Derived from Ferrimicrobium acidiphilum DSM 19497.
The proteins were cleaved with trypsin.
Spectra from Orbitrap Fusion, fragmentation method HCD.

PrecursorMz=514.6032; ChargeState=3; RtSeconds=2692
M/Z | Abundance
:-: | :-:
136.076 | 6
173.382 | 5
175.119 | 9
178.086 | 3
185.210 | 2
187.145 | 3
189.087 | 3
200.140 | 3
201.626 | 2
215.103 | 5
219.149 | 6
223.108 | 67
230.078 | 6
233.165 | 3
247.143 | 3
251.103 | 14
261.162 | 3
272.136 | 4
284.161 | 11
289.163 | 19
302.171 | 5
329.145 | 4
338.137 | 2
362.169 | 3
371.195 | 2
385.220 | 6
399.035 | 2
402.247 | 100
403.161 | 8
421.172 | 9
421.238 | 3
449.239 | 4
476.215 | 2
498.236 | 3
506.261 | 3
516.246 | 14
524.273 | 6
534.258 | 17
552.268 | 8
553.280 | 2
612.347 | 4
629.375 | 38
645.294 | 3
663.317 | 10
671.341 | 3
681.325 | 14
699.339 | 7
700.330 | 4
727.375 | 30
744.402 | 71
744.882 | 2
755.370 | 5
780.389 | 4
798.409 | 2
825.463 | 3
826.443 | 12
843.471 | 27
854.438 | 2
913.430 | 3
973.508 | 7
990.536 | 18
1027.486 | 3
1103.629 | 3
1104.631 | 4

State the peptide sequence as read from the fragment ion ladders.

Neutral mass 1540.788 Da (precursor m/z 514.6032, 3+).

y ladder from the C-terminus, baseline water + proton = 19.018:
y1 175.119: +156.101 = R
y2 289.163: +114.044 = N
y3 402.247: +113.084 = L/I
y5 629.375: +227.128 = a gap, perhaps A + R, or L/I + N, or Q + V
y6 744.402: +115.027 = D
y7 843.471: +99.069 = V
y8 990.536: +147.065 = F
y9 1103.629: +113.093 = L/I
Step from the last y ion to MH+: 438.17 = a gap, left open

b ladder (N-terminus first), start = proton (1.007):
b2 251.103: +250.096 = a gap, perhaps S + Y
b3 338.137: +87.034 = S
b5 552.268: +214.131 = a gap, perhaps L/I + T
b6 699.339: +147.071 = F
b7 798.409: +99.070 = V
b8 913.430: +115.021 = D
b9 1027.486: +114.056 = N

From b 338.137, y 1103.629 and the neutral mass: 101.04 = T
From b 1027.486, y 402.247 and the neutral mass: 113.07 = L/I

From these steps alone: <gap 250.096>STLFVDNLLNR. Any L could be I.

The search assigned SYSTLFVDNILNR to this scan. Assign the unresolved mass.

- SY: calculated 250.095, observed 250.096
The peptide's calculated mass is 1540.789 Da.

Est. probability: 99%
Marked peaks: 402.247 is y3+, 744.402 is y6+, 223.108 is a2+, 629.375 is y5+, 727.375 is y6-NH3+, 843.471 is y7+, 289.163 is y2+, 990.536 is y8+, 534.258 is b5-H2O+, 251.103 is b2+, 681.325 is b6-H2O+, 826.443 is y7-NH3+, 284.161 is int. STL-H2O, 421.172 is b4-H2O+, 175.119 is y1+, 552.268 is b5+, 699.339 is b6+, 973.508 is y8-NH3+, 230.078 is int. DN, 385.220 is y3-NH3+, 136.076 is imm(Y), 219.149 is int. FV-CO, 524.273 is a5+, 302.171 is int. STL, 215.103 is int. VD, 612.347 is y5-NH3+, 272.136 is y2-NH3+, 449.239 is int. STLF, 329.145 is int. VDN, 1104.631 is y9+ isotope, 780.389 is b7-H2O+, 825.463 is y7-H2O+, 233.165 is int. LF-CO, 189.087 is int. ST, 1027.486 is b9+, 1103.629 is y9+, 247.143 is int. FV, 913.430 is b8+, 261.162 is int. LF, 671.341 is a6+, 362.169 is int. FVD, 201.626 is y3++, 798.409 is b7+, 338.137 is b3+, 476.215 is int. FVDN